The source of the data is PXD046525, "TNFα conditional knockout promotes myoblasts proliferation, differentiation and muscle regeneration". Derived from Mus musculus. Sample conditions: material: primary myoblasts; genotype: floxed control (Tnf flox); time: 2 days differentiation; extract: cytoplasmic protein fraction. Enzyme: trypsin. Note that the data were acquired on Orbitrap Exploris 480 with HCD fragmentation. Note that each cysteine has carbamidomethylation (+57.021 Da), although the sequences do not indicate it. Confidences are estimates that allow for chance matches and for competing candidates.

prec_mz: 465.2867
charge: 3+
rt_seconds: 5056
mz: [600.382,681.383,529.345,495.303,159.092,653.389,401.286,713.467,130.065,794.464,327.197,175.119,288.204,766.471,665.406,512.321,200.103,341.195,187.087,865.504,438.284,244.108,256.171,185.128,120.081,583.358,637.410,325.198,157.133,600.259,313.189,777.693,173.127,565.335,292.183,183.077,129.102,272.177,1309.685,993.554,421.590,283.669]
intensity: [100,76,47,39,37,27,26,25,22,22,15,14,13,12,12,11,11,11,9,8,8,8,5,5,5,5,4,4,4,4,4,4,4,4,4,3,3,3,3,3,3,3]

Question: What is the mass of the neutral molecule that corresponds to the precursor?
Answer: It is 1392.838 Da, since (m/z − 1.00728) × 3 gives that value.

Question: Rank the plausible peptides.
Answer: RPALGWLAQLLR (99%)

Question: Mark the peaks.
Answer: [(157.133, "internal-AL-CO"), (159.092, "Imm-W"), (175.119, "y1"), (185.128, "internal-AL"), (200.103, "internal-AQ"), (244.108, "internal-GW"), (288.204, "y2"), (292.183, "y5-NH3^2"), (313.189, "internal-LAQ"), (325.198, "b3"), (341.195, "b6^2"), (401.286, "y3"), (438.284, "b4"), (495.303, "b5"), (512.321, "y4-NH3"), (529.345, "y4"), (583.358, "y5-NH3"), (600.382, "y5"), (653.389, "a6"), (681.383, "b6"), (713.467, "y6"), (766.471, "a7"), (794.464, "b7"), (865.504, "b8"), (993.554, "b9")]

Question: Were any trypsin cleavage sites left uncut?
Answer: No, none.

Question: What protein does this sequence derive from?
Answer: Zinc finger protein-like 1 (Zfpl1, Q9DB43), residues 238 to 249; it is shared, with other genes numbering 1.

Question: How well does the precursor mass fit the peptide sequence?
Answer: We calculate m/z 465.2857, so the error is +2.1 ppm.

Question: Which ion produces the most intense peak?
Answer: What appears at m/z 600.382 is y5, namely the last 5 residues (AQLLR), charge 1+.